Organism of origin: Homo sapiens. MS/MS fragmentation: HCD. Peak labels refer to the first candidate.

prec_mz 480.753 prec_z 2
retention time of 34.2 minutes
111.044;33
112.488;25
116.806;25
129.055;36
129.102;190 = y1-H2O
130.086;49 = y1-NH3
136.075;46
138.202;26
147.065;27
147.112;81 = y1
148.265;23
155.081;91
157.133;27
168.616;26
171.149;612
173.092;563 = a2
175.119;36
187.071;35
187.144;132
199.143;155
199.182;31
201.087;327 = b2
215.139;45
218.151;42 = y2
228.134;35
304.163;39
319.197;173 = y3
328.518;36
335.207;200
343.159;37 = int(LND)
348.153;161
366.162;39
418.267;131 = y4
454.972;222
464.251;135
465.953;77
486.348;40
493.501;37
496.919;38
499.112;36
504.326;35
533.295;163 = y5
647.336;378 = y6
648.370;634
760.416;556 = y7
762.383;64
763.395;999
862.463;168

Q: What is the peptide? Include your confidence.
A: AELNDVTAK
Confidence: 0.99